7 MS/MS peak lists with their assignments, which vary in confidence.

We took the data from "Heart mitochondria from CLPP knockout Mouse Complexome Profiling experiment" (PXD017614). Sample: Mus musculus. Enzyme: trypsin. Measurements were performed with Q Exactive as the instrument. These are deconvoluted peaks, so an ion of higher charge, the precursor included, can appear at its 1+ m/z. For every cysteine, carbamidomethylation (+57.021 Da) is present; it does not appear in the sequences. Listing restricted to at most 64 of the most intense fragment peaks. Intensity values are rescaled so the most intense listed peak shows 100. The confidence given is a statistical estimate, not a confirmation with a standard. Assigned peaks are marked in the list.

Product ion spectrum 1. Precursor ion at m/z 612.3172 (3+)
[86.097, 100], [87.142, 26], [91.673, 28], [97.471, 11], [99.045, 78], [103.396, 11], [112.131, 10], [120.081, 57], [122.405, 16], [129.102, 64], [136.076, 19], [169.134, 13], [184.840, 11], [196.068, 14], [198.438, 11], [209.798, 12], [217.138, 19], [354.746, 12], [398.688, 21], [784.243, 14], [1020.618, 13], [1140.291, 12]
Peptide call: unassigned
Precursor neutral mass: 1833.930 Da

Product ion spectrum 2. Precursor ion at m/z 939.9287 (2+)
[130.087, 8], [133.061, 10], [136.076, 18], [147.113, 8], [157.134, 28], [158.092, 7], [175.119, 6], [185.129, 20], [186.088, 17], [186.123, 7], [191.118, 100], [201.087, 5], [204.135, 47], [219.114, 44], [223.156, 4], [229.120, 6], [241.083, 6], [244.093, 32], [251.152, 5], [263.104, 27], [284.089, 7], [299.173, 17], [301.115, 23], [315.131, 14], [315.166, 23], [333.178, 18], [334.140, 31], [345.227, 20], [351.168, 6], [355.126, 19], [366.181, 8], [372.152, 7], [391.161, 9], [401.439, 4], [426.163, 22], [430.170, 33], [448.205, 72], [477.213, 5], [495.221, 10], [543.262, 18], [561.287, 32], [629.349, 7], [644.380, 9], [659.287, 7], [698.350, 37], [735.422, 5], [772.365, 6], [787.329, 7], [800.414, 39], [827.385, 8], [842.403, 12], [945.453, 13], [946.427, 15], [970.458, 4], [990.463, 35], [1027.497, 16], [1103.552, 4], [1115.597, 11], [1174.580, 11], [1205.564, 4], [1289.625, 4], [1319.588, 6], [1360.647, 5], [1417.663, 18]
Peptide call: not identified
Precursor neutral mass: 1877.843 Da

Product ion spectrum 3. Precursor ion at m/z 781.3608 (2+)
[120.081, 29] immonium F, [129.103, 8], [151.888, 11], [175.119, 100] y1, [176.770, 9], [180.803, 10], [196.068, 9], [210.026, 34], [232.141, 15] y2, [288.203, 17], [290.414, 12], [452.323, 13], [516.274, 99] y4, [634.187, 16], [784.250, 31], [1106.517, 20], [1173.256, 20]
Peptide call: QADTFPDRDHFGR
Match probability: 55%
Precursor neutral mass: 1560.707 Da

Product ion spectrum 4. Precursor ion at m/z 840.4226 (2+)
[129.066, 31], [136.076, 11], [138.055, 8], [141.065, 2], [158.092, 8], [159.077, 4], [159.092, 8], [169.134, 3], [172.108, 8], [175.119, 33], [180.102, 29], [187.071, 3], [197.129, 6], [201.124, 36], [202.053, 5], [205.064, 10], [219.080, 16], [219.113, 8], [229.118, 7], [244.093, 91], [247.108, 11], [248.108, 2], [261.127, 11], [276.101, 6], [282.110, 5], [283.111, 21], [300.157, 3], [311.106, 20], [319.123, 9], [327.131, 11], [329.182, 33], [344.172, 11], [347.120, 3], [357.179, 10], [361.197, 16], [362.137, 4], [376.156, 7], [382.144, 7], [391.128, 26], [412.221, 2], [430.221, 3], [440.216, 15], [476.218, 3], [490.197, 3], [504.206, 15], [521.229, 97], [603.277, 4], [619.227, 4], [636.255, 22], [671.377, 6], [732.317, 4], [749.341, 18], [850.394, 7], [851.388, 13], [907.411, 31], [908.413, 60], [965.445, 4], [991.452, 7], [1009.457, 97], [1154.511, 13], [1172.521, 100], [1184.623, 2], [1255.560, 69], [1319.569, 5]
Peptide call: no confident match
Precursor neutral mass: 1678.831 Da

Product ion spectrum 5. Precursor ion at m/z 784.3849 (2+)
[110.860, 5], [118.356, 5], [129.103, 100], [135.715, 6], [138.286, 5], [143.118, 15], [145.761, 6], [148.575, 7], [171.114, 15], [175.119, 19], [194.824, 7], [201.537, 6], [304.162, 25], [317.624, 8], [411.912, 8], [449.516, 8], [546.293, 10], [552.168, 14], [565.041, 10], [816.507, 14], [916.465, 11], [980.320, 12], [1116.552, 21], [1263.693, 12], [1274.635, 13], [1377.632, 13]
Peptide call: no confident match
Precursor neutral mass: 1566.755 Da

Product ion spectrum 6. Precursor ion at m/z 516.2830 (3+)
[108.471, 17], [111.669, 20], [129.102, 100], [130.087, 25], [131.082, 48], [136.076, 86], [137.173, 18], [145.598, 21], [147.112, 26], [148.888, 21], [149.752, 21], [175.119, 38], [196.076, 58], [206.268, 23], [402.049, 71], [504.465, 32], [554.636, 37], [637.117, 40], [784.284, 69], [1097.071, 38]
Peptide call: unknown
Precursor neutral mass: 1545.827 Da

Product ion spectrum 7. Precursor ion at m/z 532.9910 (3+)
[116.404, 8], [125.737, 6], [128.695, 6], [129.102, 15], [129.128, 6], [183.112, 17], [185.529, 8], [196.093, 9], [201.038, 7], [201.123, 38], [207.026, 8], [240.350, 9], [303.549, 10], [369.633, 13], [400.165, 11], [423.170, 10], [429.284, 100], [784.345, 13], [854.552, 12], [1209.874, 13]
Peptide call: no reliable match
Precursor neutral mass: 1595.951 Da